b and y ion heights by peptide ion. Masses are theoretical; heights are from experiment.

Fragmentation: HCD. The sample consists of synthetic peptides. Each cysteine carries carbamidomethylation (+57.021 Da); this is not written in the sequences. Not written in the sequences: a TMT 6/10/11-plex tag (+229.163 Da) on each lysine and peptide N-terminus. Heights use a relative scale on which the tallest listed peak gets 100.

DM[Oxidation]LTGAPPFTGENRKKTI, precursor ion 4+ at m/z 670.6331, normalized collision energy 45
Peak: 345.197, Intensity: 84 (b1+)
Peak: 406.608, Intensity: 10 (y6+++)
Peak: 474.336, Intensity: 3 (y4++)
Peak: 492.233, Intensity: 100 (b2+)
Peak: 551.335, Intensity: 4 (y10+++)
Peak: 583.686, Intensity: 53 (y11+++)
Peak: 590.407, Intensity: 8 (y3+)
Peak: 605.317, Intensity: 25 (b3+)
Peak: 609.408, Intensity: 12 (y6++)
Peak: 616.037, Intensity: 24 (y12+++)
Peak: 702.440, Intensity: 9 (y8++)
Peak: 706.364, Intensity: 16 (b4+)
Peak: 752.964, Intensity: 28 (y9++)
Peak: 763.386, Intensity: 70 (b5+)
Peak: 826.498, Intensity: 27 (y10++)
Peak: 834.423, Intensity: 33 (b6+)
Peak: 875.025, Intensity: 90 (y11++)
Peak: 923.551, Intensity: 28 (y12++)
Peak: 947.665, Intensity: 3 (y4+)
Peak: 987.580, Intensity: 3 (y14++)

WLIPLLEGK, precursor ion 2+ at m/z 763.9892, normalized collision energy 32
Peak: 376.276, Intensity: 3 (y1+)
Peak: 416.250, Intensity: 25 (b1+)
Peak: 433.297, Intensity: 18 (y2+)
Peak: 443.284, Intensity: 2 (y6++)
Peak: 529.334, Intensity: 52 (b2+)
Peak: 562.340, Intensity: 9 (y3+)
Peak: 642.418, Intensity: 80 (b3+)
Peak: 675.424, Intensity: 7 (y4+)
Peak: 788.508, Intensity: 3 (y5+)
Peak: 852.555, Intensity: 4 (b5+)
Peak: 885.561, Intensity: 100 (y6+)
Peak: 965.639, Intensity: 3 (b6+)
Peak: 998.645, Intensity: 14 (y7+)
Peak: 1094.681, Intensity: 4 (b7+)
Peak: 1111.729, Intensity: 11 (y8+)

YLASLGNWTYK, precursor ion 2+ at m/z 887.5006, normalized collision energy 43
Peak: 376.276, Intensity: 43 (y1+)
Peak: 393.234, Intensity: 100 (b1+)
Peak: 506.318, Intensity: 61 (b2+)
Peak: 539.339, Intensity: 33 (y2+)
Peak: 577.355, Intensity: 50 (b3+)
Peak: 640.387, Intensity: 23 (y3+)
Peak: 664.387, Intensity: 45 (b4+)
Peak: 777.471, Intensity: 11 (b5+)
Peak: 826.466, Intensity: 11 (y4+)
Peak: 834.492, Intensity: 13 (b6+)
Peak: 940.509, Intensity: 4 (y5+)
Peak: 948.535, Intensity: 14 (b7+)
Peak: 997.530, Intensity: 9 (y6+)
Peak: 1110.615, Intensity: 4 (y7+)
Peak: 1134.615, Intensity: 3 (b8+)
Peak: 1197.646, Intensity: 3 (y8+)
Peak: 1268.684, Intensity: 3 (y9+)
Peak: 1381.768, Intensity: 2 (y10+)

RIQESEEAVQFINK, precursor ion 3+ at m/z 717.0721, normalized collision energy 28
Peak: 302.205, Intensity: 3 (y3++)
Peak: 375.739, Intensity: 3 (y4++)
Peak: 376.276, Intensity: 15 (y1+)
Peak: 378.732, Intensity: 3 (b4++)
Peak: 422.248, Intensity: 2 (b5++)
Peak: 439.768, Intensity: 4 (y5++)
Peak: 486.769, Intensity: 8 (b6++)
Peak: 490.319, Intensity: 65 (y2+)
Peak: 551.291, Intensity: 26 (b7++)
Peak: 586.809, Intensity: 58 (b8++)
Peak: 603.403, Intensity: 43 (y3+)
Peak: 636.343, Intensity: 53 (b9++)
Peak: 700.373, Intensity: 100 (b10++)
Peak: 750.471, Intensity: 40 (y4+)
Peak: 773.907, Intensity: 32 (b11++)
Peak: 830.449, Intensity: 10 (b12++)
Peak: 878.530, Intensity: 18 (y5+)
Peak: 887.470, Intensity: 2 (b13++)
Peak: 972.531, Intensity: 1 (b6+)
Peak: 977.598, Intensity: 3 (y6+)
Peak: 1048.635, Intensity: 1 (y7+)
Peak: 1101.574, Intensity: 3 (b7+)
Peak: 1172.611, Intensity: 6 (b8+)
Peak: 1271.679, Intensity: 7 (b9+)
Peak: 1399.738, Intensity: 2 (b10+)

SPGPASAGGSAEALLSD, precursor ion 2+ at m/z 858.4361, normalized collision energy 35
Peak: 221.077, Intensity: 47 (y2+)
Peak: 317.202, Intensity: 86 (b1+)
Peak: 334.161, Intensity: 20 (y3+)
Peak: 447.245, Intensity: 22 (y4+)
Peak: 471.276, Intensity: 35 (b3+)
Peak: 639.366, Intensity: 100 (b5+)
Peak: 726.398, Intensity: 65 (b6+)
Peak: 797.435, Intensity: 96 (b7+)
Peak: 854.457, Intensity: 53 (b8+)
Peak: 911.478, Intensity: 67 (b9+)
Peak: 998.510, Intensity: 57 (b10+)
Peak: 1069.548, Intensity: 33 (b11+)
Peak: 1198.590, Intensity: 47 (b12+)
Peak: 1269.627, Intensity: 75 (b13+)

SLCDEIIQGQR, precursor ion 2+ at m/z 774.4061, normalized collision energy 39
Peak: 175.119, Intensity: 64 (y1+)
Peak: 303.178, Intensity: 7 (y2+)
Peak: 317.202, Intensity: 61 (b1+)
Peak: 360.199, Intensity: 23 (y3+)
Peak: 430.286, Intensity: 28 (b2+)
Peak: 488.258, Intensity: 18 (y4+)
Peak: 590.317, Intensity: 17 (b3+)
Peak: 601.342, Intensity: 18 (y5+)
Peak: 705.344, Intensity: 79 (b4+)
Peak: 714.426, Intensity: 25 (y6+)
Peak: 834.386, Intensity: 100 (b5+)
Peak: 843.468, Intensity: 60 (y7+)
Peak: 947.471, Intensity: 42 (b6+)
Peak: 958.495, Intensity: 11 (y8+)
Peak: 1060.555, Intensity: 14 (b7+)
Peak: 1118.526, Intensity: 14 (y9+)
Peak: 1188.613, Intensity: 4 (b8+)
Peak: 1231.610, Intensity: 9 (y10+)
Peak: 1373.693, Intensity: 7 (b10+)

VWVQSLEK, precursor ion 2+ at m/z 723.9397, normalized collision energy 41
Peak: 329.239, Intensity: 100 (b1+)
Peak: 376.276, Intensity: 42 (y1+)
Peak: 505.318, Intensity: 23 (y2+)
Peak: 515.318, Intensity: 65 (b2+)
Peak: 614.386, Intensity: 26 (b3+)
Peak: 618.402, Intensity: 14 (y3+)
Peak: 705.434, Intensity: 25 (y4+)
Peak: 742.445, Intensity: 18 (b4+)
Peak: 829.477, Intensity: 11 (b5+)
Peak: 833.493, Intensity: 16 (y5+)
Peak: 932.561, Intensity: 10 (y6+)
Peak: 942.561, Intensity: 4 (b6+)
Peak: 1071.604, Intensity: 3 (b7+)
Peak: 1118.641, Intensity: 9 (y7+)

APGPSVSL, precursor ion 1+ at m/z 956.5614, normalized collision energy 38
Peak: 219.134, Intensity: 6 (y2+)
Peak: 301.207, Intensity: 100 (b1+)
Peak: 318.202, Intensity: 3 (y3+)
Peak: 398.260, Intensity: 11 (b2+)
Peak: 405.234, Intensity: 1 (y4+)
Peak: 455.282, Intensity: 23 (b3+)
Peak: 502.287, Intensity: 16 (y5+)
Peak: 552.334, Intensity: 1 (b4+)
Peak: 559.309, Intensity: 5 (y6+)
Peak: 639.366, Intensity: 16 (b5+)
Peak: 656.361, Intensity: 37 (y7+)
Peak: 738.435, Intensity: 6 (b6+)
Peak: 825.467, Intensity: 3 (b7+)

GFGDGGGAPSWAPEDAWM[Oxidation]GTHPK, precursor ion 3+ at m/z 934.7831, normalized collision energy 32
Peak: 287.192, Intensity: 3 (b1+)
Peak: 305.697, Intensity: 9 (y3++)
Peak: 376.276, Intensity: 20 (y1+)
Peak: 384.732, Intensity: 4 (y5++)
Peak: 434.260, Intensity: 3 (b2+)
Peak: 458.250, Intensity: 6 (y6++)
Peak: 473.328, Intensity: 100 (y2+)
Peak: 551.289, Intensity: 8 (y7++)
Peak: 586.808, Intensity: 10 (y8++)
Peak: 606.308, Intensity: 21 (b4+)
Peak: 610.387, Intensity: 14 (y3+)
Peak: 644.321, Intensity: 4 (y9++)
Peak: 711.435, Intensity: 4 (y4+)
Peak: 720.351, Intensity: 4 (b6+)
Peak: 757.369, Intensity: 31 (y11++)
Peak: 768.457, Intensity: 21 (y5+)
Peak: 777.373, Intensity: 17 (b7+)
Peak: 792.888, Intensity: 8 (y12++)
Peak: 848.410, Intensity: 86 (b8+)
Peak: 885.927, Intensity: 2 (y13++)
Peak: 915.492, Intensity: 11 (y6+)
Peak: 929.443, Intensity: 10 (y14++)
Peak: 945.463, Intensity: 4 (b9+)
Peak: 977.970, Intensity: 5 (y15++)
Peak: 1032.495, Intensity: 27 (b10+)
Peak: 1101.571, Intensity: 8 (y7+)
Peak: 1156.534, Intensity: 2 (y20++)
Peak: 1172.608, Intensity: 5 (y8+)
Peak: 1218.574, Intensity: 20 (b11+)
Peak: 1287.635, Intensity: 3 (y9+)
Peak: 1289.611, Intensity: 41 (b12+)
Peak: 1513.731, Intensity: 17 (y11+)
Peak: 1515.707, Intensity: 4 (b14+)
Peak: 1584.768, Intensity: 3 (y12+)
Peak: 1630.734, Intensity: 5 (b15+)
Peak: 1701.771, Intensity: 3 (b16+)

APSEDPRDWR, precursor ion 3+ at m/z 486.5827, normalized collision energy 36
Peak: 175.119, Intensity: 7 (y1+)
Peak: 301.207, Intensity: 20 (b1+)
Peak: 316.667, Intensity: 1 (y4++)
Peak: 361.198, Intensity: 52 (y2+)
Peak: 365.193, Intensity: 100 (y5++)
Peak: 476.225, Intensity: 4 (y3+)
Peak: 485.292, Intensity: 2 (b3+)
Peak: 549.275, Intensity: 2 (b8++)
Peak: 614.335, Intensity: 4 (b4+)
Peak: 729.362, Intensity: 46 (b5+)

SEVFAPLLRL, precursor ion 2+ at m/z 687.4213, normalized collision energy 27
Peak: 288.203, Intensity: 6 (y2+)
Peak: 317.202, Intensity: 19 (b1+)
Peak: 446.245, Intensity: 50 (b2+)
Peak: 545.313, Intensity: 35 (b3+)
Peak: 611.424, Intensity: 20 (y5+)
Peak: 621.874, Intensity: 100 (b9++)
Peak: 682.461, Intensity: 27 (y6+)
Peak: 692.382, Intensity: 20 (b4+)
Peak: 763.419, Intensity: 42 (b5+)
Peak: 829.529, Intensity: 17 (y7+)
Peak: 928.598, Intensity: 21 (y8+)
Peak: 973.556, Intensity: 13 (b7+)
Peak: 1057.641, Intensity: 8 (y9+)
Peak: 1086.640, Intensity: 5 (b8+)

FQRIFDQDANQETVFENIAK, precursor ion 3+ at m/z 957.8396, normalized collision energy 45
Peak: 331.203, Intensity: 19 (b3++)
Peak: 376.276, Intensity: 98 (y1+)
Peak: 377.239, Intensity: 24 (b1+)
Peak: 447.313, Intensity: 100 (y2+)
Peak: 461.279, Intensity: 11 (b5++)
Peak: 505.297, Intensity: 25 (b2+)
Peak: 518.792, Intensity: 84 (b6++)
Peak: 560.397, Intensity: 24 (y3+)
Peak: 582.822, Intensity: 10 (b7++)
Peak: 640.335, Intensity: 92 (b8++)
Peak: 661.398, Intensity: 13 (b3+)
Peak: 674.440, Intensity: 27 (y4+)
Peak: 675.854, Intensity: 16 (b9++)
Peak: 732.875, Intensity: 30 (b10++)
Peak: 796.905, Intensity: 15 (b11++)
Peak: 803.482, Intensity: 17 (y5+)
Peak: 861.426, Intensity: 8 (b12++)
Peak: 921.551, Intensity: 8 (b5+)
Peak: 950.551, Intensity: 17 (y6+)
Peak: 1036.578, Intensity: 61 (b6+)
Peak: 1049.619, Intensity: 4 (y7+)
Peak: 1164.636, Intensity: 8 (b7+)
Peak: 1279.663, Intensity: 32 (b8+)
Peak: 1464.743, Intensity: 9 (b10+)

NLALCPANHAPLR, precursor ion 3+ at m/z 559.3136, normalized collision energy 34
Peak: 175.119, Intensity: 35 (y1+)
Peak: 288.203, Intensity: 7 (y2+)
Peak: 297.180, Intensity: 17 (y5++)
Peak: 344.213, Intensity: 9 (b1+)
Peak: 354.201, Intensity: 11 (y6++)
Peak: 385.256, Intensity: 35 (y3+)
Peak: 389.720, Intensity: 3 (y7++)
Peak: 438.246, Intensity: 40 (y8++)
Peak: 456.293, Intensity: 43 (y4+)
Peak: 457.297, Intensity: 46 (b2+)
Peak: 518.261, Intensity: 9 (y9++)
Peak: 528.334, Intensity: 100 (b3+)
Peak: 593.352, Intensity: 36 (y5+)
Peak: 610.824, Intensity: 10 (b9++)
Peak: 641.418, Intensity: 90 (b4+)
Peak: 646.343, Intensity: 5 (b10++)
Peak: 707.395, Intensity: 37 (y6+)
Peak: 751.411, Intensity: 6 (b12++)
Peak: 778.432, Intensity: 14 (y7+)
Peak: 801.449, Intensity: 35 (b5+)
Peak: 875.485, Intensity: 61 (y8+)
Peak: 969.539, Intensity: 5 (b7+)
Peak: 1035.515, Intensity: 7 (y9+)
Peak: 1083.582, Intensity: 6 (b8+)

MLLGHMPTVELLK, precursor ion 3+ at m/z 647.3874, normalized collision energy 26
Peak: 376.276, Intensity: 48 (y1+)
Peak: 391.233, Intensity: 91 (b5++)
Peak: 456.753, Intensity: 74 (b6++)
Peak: 489.360, Intensity: 43 (y2+)
Peak: 505.280, Intensity: 7 (b7++)
Peak: 514.831, Intensity: 100 (y7++)
Peak: 555.804, Intensity: 19 (b8++)
Peak: 580.352, Intensity: 23 (y8++)
Peak: 602.444, Intensity: 30 (y3+)
Peak: 605.338, Intensity: 22 (b9++)
Peak: 644.400, Intensity: 13 (b4+)
Peak: 669.859, Intensity: 64 (b10++)
Peak: 726.401, Intensity: 44 (b11++)
Peak: 731.486, Intensity: 50 (y4+)
Peak: 781.459, Intensity: 35 (b5+)
Peak: 782.943, Intensity: 18 (b12++)
Peak: 830.555, Intensity: 17 (y5+)
Peak: 912.500, Intensity: 74 (b6+)
Peak: 931.603, Intensity: 10 (y6+)
Peak: 1028.655, Intensity: 69 (y7+)
Peak: 1159.696, Intensity: 3 (y8+)